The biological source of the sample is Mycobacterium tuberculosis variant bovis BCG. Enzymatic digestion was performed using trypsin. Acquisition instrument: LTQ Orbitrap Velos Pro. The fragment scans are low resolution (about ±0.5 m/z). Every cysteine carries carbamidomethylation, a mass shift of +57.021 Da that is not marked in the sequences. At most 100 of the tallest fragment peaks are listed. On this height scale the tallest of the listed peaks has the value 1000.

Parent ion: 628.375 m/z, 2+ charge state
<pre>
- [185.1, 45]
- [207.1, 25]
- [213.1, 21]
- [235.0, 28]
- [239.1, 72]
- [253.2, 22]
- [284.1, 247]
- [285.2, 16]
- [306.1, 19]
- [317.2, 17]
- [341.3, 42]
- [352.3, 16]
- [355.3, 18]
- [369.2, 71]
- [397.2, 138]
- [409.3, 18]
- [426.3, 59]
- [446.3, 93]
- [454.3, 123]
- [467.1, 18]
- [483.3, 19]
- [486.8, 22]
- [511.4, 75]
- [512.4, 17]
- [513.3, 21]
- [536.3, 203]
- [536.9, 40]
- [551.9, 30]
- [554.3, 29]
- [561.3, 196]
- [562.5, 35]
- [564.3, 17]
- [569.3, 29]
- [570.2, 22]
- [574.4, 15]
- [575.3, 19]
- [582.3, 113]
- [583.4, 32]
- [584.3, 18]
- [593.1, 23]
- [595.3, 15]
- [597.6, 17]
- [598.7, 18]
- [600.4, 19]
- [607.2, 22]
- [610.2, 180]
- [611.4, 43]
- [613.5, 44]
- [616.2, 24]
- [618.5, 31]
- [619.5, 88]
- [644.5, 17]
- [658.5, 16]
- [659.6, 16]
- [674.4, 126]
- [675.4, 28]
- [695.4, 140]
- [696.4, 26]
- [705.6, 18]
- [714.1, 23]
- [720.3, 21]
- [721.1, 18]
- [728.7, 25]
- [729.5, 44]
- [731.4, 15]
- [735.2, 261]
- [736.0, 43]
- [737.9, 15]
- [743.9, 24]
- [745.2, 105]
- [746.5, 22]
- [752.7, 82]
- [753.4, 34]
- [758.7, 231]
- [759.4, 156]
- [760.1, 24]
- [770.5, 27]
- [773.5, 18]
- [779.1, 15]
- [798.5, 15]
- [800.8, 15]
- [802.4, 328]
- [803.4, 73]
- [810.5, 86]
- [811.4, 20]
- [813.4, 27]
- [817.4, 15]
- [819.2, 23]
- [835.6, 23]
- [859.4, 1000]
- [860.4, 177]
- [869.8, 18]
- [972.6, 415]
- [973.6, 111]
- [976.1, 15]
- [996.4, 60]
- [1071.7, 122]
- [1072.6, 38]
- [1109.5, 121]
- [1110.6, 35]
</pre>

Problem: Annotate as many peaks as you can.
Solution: b2 185.1, b3 284.1, a4 369.2, b4 397.2, a5 426.3, y3 446.3, b5 454.3, y9^2 486.8, b6 511.4, b6+i 512.4, y10^2 536.3, y4 561.3, b7 582.3, b7+i 583.4, parent-H2O^2 619.5, y5 674.4, y5+i 675.4, b8 695.4, b8+i 696.4, y6 745.2, y7 802.4, y7+i 803.4, b9 810.5, b9+i 811.4, y8 859.4, y8+i 860.4, y9 972.6, y9+i 973.6, b10 996.4, y10 1071.7, y10+i 1072.6, b11 1109.5, b11+i 1110.6

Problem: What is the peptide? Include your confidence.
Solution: ALVLGGALDWLK (confident)

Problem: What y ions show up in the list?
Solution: y3, y4, y5, y6, y7, y8, y9 and y10.

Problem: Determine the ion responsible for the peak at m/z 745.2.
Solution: It is y6 at m/z 745.2: the last 6 residues (ALDWLK), charge 1+.

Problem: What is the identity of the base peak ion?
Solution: What appears at m/z 859.4 is y8, namely the last 8 residues (GGALDWLK), charge 1+.